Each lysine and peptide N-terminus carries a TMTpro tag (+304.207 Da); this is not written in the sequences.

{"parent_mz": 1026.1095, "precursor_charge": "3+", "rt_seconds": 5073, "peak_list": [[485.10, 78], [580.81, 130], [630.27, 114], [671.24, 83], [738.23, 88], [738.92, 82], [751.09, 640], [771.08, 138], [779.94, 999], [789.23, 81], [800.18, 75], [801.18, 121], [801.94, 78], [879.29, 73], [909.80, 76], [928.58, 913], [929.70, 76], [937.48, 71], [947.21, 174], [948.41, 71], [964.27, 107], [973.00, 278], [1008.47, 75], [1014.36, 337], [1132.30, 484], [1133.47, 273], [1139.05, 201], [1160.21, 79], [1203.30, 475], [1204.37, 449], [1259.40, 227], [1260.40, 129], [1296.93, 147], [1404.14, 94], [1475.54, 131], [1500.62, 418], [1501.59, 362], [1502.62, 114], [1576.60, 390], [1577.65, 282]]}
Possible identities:
* DYEDGM(+15.99)EVDTTPTVAGQFEDADVDH | 0.90
Elemental formula: C123[13C]7H191N29[15N]2O53S | Calculated mass: 3075.3100 Da | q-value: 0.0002 | Protein: Methylosome subunit pICln (CLNS1A, P54105) | Residues: 213-237 | Organism: Homo sapiens | Measured neutral mass: 3075.307 Da
Fragment assignments: 928.58 (b14-H2O++), 751.09 (y14++), 1132.30 (y10+), 1203.30 (y11+), 1204.37 (y11+ isotope), 1500.62 (y14+), 1576.60 (b11+), 1501.59 (y14+ isotope), 1577.65 (b11+ isotope), 973.00 (b15++), 1133.47 (y10+ isotope), 1259.40 (b8+), 1139.05 (b18++), 947.21 (y8+), 1296.93 (b21++), 1475.54 (b10+), 580.81 (b7++), 1260.40 (b8+ isotope), 801.18 (y15++), 630.27 (b8++), 964.27 (b15-H2O++ or b15-NH3++), 738.23 (b10++), 671.24 (y6+), 1160.21 (b7+), 485.10 (y4+), 909.80 (y17++), 800.18 (y7+), 937.48 (b14++), 948.41 (y8+ isotope)

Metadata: The sample comes from Homo sapiens. Sample details: strain: THP-1; material: cells, anti-FLAG immunoprecipitate; treatment: anti-FLAG pull-down; mixed bait: parental, FLAG-KANSL2, FLAG-KANSL3, FLAG-KAT8. Proteolysis: trypsin. Fragmentation by CID; spectra measured on Orbitrap Fusion Lumos. Fragment tolerance: 0.5 m/z.